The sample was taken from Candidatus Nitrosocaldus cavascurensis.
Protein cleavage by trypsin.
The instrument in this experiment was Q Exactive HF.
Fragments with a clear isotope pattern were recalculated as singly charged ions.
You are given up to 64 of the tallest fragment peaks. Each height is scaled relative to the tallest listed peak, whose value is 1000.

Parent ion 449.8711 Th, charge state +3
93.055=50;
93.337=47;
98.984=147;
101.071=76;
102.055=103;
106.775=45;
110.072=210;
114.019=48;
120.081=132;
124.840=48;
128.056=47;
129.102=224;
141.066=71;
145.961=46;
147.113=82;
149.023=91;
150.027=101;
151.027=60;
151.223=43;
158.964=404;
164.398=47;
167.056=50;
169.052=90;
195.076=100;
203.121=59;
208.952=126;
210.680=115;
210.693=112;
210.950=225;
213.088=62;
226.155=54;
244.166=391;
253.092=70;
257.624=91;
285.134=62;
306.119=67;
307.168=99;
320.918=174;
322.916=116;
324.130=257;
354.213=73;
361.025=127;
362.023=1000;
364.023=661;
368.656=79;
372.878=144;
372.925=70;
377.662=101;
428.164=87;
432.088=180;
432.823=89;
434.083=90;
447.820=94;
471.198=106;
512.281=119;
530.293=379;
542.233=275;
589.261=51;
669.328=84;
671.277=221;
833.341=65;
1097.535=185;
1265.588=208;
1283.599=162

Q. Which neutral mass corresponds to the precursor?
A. Result 1346.591 Da; calc: (m/z − 1.00728) × 3.

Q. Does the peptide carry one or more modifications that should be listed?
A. Yes, list oxidation on M7.

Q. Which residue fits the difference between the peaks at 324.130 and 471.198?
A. Gap: 147.068 | Match: phenylalanine (F) | Residue mass: 147.068

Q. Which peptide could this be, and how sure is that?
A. ADHFAEM(+15.99)GTQPK
Match probability: 99%

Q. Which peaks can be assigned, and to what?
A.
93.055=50 [n/a];
93.337=47 [n/a];
98.984=147 [n/a];
101.071=76 [Q immonium];
102.055=103 [E immonium];
106.775=45 [n/a];
110.072=210 [H immonium];
114.019=48 [n/a];
120.081=132 [F immonium];
124.840=48 [n/a];
128.056=47 [n/a];
129.102=224 [y1-H2O+];
141.066=71 [n/a];
145.961=46 [n/a];
147.113=82 [y1+];
149.023=91 [n/a];
150.027=101 [n/a];
151.027=60 [n/a];
151.223=43 [n/a];
158.964=404 [n/a];
164.398=47 [n/a];
167.056=50 [n/a];
169.052=90 [n/a];
195.076=100 [n/a];
203.121=59 [n/a];
208.952=126 [n/a];
210.680=115 [n/a];
210.693=112 [n/a];
210.950=225 [n/a];
213.088=62 [n/a];
226.155=54 [y2-H2O+];
244.166=391 [y2+];
253.092=70 [n/a];
257.624=91 [n/a];
285.134=62 [n/a];
306.119=67 [b3-H2O+];
307.168=99 [n/a];
320.918=174 [n/a];
322.916=116 [n/a];
324.130=257 [b3+];
354.213=73 [y3-H2O+];
361.025=127 [n/a];
362.023=1000 [n/a];
364.023=661 [n/a];
368.656=79 [n/a];
372.878=144 [n/a];
372.925=70 [n/a];
377.662=101 [n/a];
428.164=87 [n/a];
432.088=180 [n/a];
432.823=89 [n/a];
434.083=90 [n/a];
447.820=94 [n/a];
471.198=106 [b4+];
512.281=119 [y5-H2O+];
530.293=379 [y5+];
542.233=275 [b5+];
589.261=51 [n/a];
669.328=84 [n/a];
671.277=221 [b6+];
833.341=65 [n/a];
1097.535=185 [y10-CH4SO+];
1265.588=208 [n/a];
1283.599=162 [n/a]

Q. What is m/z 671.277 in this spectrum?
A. Ion: b6+. m/z: 671.277. Corresponds to the first 6 residues (ADHFAE), charge 1+.

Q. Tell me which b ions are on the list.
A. b3, b4, b5 and b6.

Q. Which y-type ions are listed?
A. y1, y2 and y5.